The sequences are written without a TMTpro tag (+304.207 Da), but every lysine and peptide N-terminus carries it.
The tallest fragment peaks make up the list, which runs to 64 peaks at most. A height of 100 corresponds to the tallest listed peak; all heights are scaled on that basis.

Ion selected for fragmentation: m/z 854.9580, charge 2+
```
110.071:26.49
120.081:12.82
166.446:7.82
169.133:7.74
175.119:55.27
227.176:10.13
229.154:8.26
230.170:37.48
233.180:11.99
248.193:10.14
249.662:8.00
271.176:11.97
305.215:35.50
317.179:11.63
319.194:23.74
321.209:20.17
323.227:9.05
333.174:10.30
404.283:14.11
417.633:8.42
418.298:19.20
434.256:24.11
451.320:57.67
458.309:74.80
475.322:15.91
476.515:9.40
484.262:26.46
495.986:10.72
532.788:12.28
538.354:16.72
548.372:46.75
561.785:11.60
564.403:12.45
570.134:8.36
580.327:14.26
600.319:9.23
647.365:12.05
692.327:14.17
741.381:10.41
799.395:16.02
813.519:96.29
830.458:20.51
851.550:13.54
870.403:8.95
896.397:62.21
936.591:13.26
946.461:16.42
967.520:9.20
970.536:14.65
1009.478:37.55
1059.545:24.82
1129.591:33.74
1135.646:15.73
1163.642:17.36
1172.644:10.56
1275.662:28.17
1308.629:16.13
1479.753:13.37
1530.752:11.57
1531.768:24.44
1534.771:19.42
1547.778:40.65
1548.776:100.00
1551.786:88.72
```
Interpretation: EEW[Dioxidation]DIIEGLIR 0.85
Formula: C70[13C]7H122N16[15N]2O25
Mass error: +0.6 ppm
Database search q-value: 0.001
Species: Mus musculus
Neutral mass: 1707.901 Da
Residues the ladder does not order: E2-D4, I6-E7
Identified fragments:
175.119  y(1) +R
458.309  y(4) +GLI
813.519  y(7) +IIE
1275.662  y(10) +EW[Dioxidation]D
434.256  b(1) +E
896.397  b(4) +EW[Dioxidation]D
1009.478  b(5) +I
1308.629  b(8) +IEG
271.176  y(2)-NH3
1129.591  y(9)-NH3
305.215  whole tag

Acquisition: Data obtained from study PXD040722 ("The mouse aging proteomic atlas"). The sample comes from Mus musculus. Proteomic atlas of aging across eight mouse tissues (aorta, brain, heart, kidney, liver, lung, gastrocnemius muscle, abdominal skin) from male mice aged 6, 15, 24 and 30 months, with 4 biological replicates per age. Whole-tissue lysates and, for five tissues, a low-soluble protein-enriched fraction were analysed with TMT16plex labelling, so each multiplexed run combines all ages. For digestion, trypsin was used. Acquired on Orbitrap Fusion Lumos.